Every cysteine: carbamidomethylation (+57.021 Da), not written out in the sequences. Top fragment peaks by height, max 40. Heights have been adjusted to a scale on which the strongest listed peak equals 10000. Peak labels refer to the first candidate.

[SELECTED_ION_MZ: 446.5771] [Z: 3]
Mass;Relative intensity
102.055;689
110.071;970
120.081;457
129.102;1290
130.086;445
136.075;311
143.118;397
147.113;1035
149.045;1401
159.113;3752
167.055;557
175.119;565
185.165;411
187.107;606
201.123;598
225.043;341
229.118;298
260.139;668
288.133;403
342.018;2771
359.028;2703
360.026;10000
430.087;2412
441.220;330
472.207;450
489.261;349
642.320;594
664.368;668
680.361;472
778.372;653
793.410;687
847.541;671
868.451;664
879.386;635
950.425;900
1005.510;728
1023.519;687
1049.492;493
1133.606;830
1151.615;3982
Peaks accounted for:
* 147.113 = y1+ +K
* 1151.615 = y10+
* 187.107 = b2+ +SV
* 129.102 = y1-H2O+
* 130.086 = y1-NH3+
* 1133.606 = y10-H2O+
* 159.113 = a2+
* 102.055 = imm E
* 110.071 = imm H
Ranking: {"SVSDEIRPGLHK": "60%"}
Precursor neutral mass: 1336.709 Da

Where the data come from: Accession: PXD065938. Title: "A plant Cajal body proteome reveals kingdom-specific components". Sample species: Nicotiana benthamiana. The sample: material: leaf nuclear fractions and isolated Cajal bodies; extract: fluorescence-activated sorted nuclei and particles, crosslink reversed; method: label-free, Orbitrap Exploris 480, top20 HCD; pooled peak list. Digest: trypsin. Fragment m/z values are singly charged equivalents where a charge could be assigned, and as recorded otherwise.